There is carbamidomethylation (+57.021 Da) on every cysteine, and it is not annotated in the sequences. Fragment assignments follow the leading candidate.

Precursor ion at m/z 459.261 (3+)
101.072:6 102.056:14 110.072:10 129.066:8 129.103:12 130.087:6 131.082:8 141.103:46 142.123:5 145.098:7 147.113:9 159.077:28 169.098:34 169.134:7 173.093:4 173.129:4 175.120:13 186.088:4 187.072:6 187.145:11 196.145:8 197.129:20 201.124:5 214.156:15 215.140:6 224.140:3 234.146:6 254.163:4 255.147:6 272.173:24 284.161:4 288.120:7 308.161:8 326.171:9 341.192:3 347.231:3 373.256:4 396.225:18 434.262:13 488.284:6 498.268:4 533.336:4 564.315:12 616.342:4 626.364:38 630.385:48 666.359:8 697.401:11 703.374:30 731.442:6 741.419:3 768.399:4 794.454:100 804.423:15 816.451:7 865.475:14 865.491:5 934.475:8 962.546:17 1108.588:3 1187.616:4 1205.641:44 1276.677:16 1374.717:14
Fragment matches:
ion	m/z
y1 +K	147.11
y5	626.36
y6 +A	697.40
y7 +P	794.45
y8 +A	865.49
y9 +P	962.55
y1-H2O	129.10
y1-NH3	130.09
b2-H2O	224.14
b3-NH3	326.17
b4-H2O	396.23
b6-H2O	564.32
a1	101.07
a2	214.16
Imm-E	102.06
Best candidate: QITAPAPAPRPEK (99%)
Mods: none | Elemental formula: C61H102N18O18 | Precursor neutral mass: 1374.761 Da

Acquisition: Species of origin: Streptomyces rimosus subsp. rimosus. Conditions of this sample: material: cells. Digestion protease: trypsin. Spectra were acquired on Q Exactive HF. Fragment m/z values are singly charged equivalents where a charge could be assigned, and as recorded otherwise.